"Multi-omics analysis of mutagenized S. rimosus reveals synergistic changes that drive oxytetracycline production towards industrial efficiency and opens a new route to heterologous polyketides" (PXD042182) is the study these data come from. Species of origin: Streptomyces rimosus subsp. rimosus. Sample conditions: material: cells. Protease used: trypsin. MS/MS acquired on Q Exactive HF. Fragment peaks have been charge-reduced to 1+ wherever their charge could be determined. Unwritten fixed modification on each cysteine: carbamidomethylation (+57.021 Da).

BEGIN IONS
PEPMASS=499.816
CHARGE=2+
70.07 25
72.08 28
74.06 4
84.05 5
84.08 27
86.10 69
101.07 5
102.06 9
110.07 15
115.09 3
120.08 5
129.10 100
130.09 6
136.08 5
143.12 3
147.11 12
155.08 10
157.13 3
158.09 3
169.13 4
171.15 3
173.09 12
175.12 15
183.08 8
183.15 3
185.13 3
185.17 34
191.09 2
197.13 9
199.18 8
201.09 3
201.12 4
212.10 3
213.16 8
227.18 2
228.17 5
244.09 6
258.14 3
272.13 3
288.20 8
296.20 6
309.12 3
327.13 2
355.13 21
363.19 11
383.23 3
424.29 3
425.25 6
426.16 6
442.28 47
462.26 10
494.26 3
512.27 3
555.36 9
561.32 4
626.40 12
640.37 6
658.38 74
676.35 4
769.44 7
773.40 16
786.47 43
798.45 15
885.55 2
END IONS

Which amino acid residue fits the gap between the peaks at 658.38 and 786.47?
Difference 128.09, in line with lysine (K) (residue mass 128.09).

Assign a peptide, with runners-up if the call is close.
LVKPVVSEK [99%]

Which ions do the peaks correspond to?
- 70.07: immonium P
- 72.08: immonium V
- 84.05: immonium E-H2O
- 84.08: immonium K-NH3
- 86.10: immonium L/I
- 102.06: immonium E
- 129.10: y1-H2O
- 130.09: y1-NH3
- 147.11: y1
- 169.13: int(PV-CO)
- 185.17: a2
- 197.13: int(PV)
- 213.16: b2
- 228.17: int(VK)
- 258.14: y2-H2O
- 296.20: int(PVV)
- 363.19: y3
- 383.23: int(PVVS)
- 424.29: int(VKPV)
- 462.26: y4
- 512.27: int(PVVSE)
- 561.32: y5
- 640.37: y6-H2O
- 658.38: y6
- 769.44: y7-NH3
- 786.47: y7
- 885.55: y8

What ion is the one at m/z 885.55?
Assignment for m/z 885.55: y8, i.e. the last 8 residues (VKPVVSEK), charge 1+.

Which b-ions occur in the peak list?
b2.

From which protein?
Large ribosomal subunit protein uL23 (rplW, A0ABY3Z422), residues 18 to 26.

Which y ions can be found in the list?
y1, y3, y4, y5, y6, y7 and y8.